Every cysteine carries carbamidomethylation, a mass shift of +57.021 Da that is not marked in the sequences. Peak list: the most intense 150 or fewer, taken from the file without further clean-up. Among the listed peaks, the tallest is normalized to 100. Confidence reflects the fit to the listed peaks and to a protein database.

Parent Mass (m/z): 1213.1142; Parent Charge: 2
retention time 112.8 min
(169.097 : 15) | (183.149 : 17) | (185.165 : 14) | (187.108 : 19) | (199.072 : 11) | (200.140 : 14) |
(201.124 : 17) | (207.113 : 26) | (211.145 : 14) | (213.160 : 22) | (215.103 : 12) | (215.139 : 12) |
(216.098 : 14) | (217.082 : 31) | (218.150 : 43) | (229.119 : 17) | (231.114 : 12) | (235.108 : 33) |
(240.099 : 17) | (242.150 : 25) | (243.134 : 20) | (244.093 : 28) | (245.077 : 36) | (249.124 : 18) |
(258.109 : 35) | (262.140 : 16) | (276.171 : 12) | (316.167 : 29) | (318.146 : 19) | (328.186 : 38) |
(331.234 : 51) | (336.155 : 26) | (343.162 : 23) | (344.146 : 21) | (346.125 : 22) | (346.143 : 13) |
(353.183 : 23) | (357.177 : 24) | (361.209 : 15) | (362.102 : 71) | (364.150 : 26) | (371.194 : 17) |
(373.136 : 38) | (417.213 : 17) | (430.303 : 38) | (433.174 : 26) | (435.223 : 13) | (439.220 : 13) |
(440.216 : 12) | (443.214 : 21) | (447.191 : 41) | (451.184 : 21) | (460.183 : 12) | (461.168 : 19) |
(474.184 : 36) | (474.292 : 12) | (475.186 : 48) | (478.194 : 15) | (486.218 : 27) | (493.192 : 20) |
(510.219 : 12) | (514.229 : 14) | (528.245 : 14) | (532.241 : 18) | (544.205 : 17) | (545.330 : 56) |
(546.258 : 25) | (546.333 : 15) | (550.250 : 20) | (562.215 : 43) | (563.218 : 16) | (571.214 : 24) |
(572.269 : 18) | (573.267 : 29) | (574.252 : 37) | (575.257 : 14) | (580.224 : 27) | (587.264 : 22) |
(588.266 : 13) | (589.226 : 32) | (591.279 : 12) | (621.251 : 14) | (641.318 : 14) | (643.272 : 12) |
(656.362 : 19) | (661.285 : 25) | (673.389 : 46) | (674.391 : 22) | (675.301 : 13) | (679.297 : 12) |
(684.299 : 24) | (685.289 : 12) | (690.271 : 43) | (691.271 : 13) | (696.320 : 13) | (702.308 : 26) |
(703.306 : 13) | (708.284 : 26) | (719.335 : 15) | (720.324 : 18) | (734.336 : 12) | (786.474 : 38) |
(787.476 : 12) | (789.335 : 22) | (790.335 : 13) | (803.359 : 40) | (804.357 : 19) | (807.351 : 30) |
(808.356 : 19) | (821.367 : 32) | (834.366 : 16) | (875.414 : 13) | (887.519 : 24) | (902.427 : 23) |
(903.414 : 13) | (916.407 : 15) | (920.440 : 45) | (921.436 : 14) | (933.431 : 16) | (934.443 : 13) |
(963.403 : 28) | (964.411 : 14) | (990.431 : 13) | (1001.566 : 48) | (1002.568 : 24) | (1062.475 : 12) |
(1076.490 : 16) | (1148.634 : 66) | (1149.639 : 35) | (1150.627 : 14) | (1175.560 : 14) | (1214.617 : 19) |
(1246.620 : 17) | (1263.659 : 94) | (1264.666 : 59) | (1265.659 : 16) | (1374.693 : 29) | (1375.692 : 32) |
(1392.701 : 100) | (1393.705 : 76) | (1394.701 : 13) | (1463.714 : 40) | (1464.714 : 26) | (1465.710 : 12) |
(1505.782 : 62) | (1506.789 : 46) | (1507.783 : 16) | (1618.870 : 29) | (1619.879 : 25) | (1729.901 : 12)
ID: VSFTDEQLIENFNTLQDVLAK as its M+1 isotope
Est. probability: 90%
Next best: -
Calculated mass: 2423.2220 Da
Backbone bonds with an ion: 15 of 20
Residues whose order the peaks leave open: V1-S2, F3-T4, I9-N11, A20-K21
Labelled peaks:
- 1148.634: y10
- 545.330: y5
- 331.234: y3
- 1001.566: y9
- 673.389: y6
- 920.440: b8
- 218.150: y2
- 373.136: int DEQ
- 430.303: y4
- 786.474: y7
- 328.186: int DVL
- 474.184: int TDEQ
- 1149.639: y10 M+1
- 1375.692: y12-NH3 M+1
- 807.351: b7
- 1374.693: y12-NH3
- 316.167: b3-H2O
- 486.218: int DEQL
- 336.155: int SFT
- 364.150: int FTD
- 661.285: b6-H2O
- 1002.568: y9 M+1
- 887.519: y8
- 357.177: int IEN
- 353.183: int EQL-H2O
- 902.427: b8-H2O
- 343.162: int QDV
- 674.391: y6 M+1
- 346.125: int TDE
- 789.335: b7-H2O
- 451.184: int SFTD
- 493.192: int FTDE
- 550.250: b5
- 656.362: y6-NH3
- 318.146: int SFT-H2O
- 187.108: b2
- 808.356: b7 M+1
- 532.241: b5-H2O
- 371.194: int EQL
- 201.124: y2-NH3
- 417.213: b4-H2O
- 546.333: y5 M+1
- 169.097: b2-H2O
- 200.140: y2-H2O
- 921.436: b8 M+1
- 903.414: b8-NH3
- 346.143: int FTD-H2O
- 435.223: b4
- 790.335: b7-H2O M+1
- 679.297: b6
- 787.476: y7 M+1

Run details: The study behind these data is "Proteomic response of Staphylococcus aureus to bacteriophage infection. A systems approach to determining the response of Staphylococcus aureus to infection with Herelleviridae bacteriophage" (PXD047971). The biological source of the sample is Staphylococcus aureus. Recorded for this sample: strain: SA191REV (sequence type 239); material: cells; medium: LB. Protein digestion was performed with trypsin. Mass spectrometer: Q Exactive HF.